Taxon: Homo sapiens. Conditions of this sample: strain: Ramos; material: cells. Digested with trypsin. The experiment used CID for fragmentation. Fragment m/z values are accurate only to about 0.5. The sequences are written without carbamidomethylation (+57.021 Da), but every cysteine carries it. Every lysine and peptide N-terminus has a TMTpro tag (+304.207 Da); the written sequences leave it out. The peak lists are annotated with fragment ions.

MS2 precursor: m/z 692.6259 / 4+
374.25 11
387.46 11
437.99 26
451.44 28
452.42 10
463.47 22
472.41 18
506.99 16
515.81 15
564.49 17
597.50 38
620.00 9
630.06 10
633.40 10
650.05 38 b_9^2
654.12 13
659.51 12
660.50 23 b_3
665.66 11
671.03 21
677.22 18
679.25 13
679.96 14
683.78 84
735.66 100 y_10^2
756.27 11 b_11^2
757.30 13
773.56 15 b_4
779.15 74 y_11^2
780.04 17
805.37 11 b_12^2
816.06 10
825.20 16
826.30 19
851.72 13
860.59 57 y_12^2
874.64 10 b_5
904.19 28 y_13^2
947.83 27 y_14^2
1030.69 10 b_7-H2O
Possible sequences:
  LLELTSSYSPDVSDYKEGR (0.90)
Modified residues: only the fixed ones
Molecular formula: C110[13C]14H197N25[15N]4O41
Precursor mass error: +6.2 ppm
Share of listed intensity explained: 44%
Backbone bonds with an ion: 9 of 18
Organism: Homo sapiens
Observed mass: 2766.474 Da
Stretches of unproven order: L1-E3, P10-D11, S13-R19